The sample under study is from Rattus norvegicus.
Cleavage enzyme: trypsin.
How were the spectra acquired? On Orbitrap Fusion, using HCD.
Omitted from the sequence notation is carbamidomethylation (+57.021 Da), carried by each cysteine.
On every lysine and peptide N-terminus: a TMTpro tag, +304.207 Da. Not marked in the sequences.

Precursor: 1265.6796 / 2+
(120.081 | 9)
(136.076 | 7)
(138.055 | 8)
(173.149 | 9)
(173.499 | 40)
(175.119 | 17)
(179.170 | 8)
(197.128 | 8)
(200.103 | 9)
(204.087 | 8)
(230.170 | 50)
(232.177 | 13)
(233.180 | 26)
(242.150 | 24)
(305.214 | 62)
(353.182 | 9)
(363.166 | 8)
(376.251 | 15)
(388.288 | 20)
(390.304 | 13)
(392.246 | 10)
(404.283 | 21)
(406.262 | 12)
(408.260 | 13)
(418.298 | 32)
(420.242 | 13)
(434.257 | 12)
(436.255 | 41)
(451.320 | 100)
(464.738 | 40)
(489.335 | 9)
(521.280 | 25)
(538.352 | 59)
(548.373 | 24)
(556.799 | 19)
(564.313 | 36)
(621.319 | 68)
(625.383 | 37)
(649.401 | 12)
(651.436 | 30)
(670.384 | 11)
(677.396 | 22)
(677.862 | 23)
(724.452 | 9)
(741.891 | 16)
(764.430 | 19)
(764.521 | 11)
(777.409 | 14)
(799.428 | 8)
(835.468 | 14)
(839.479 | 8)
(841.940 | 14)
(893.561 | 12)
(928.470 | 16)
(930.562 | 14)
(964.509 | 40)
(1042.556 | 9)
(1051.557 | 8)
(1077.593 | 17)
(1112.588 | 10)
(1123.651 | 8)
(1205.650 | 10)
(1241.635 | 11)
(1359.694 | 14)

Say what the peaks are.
[(451.320, "y1"), (538.352, "y2"), (651.436, "y3"), (764.521, "y4"), (893.561, "y5"), (1123.651, "y7"), (436.255, "b1"), (564.313, "b2"), (677.396, "b3"), (764.430, "b4"), (835.468, "b5"), (964.509, "b6"), (1077.593, "b7"), (1205.650, "b8"), (408.260, "a1"), (649.401, "a3"), (305.214, "intact tag")]

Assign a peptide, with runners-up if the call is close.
{"MQLSAELQSDTEEILSK": 0.99}

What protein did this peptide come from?
U5 small nuclear ribonucleoprotein 200 kDa helicase (Snrnp200, F1LNJ2), residues 1905 to 1921.

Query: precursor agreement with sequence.
Since the calculated m/z is 1265.6819, the error works out to -1.8 ppm.

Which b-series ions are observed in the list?
b1, b2, b3, b4, b5, b6, b7 and b8.

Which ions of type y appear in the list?
y1, y2, y3, y4, y5 and y7.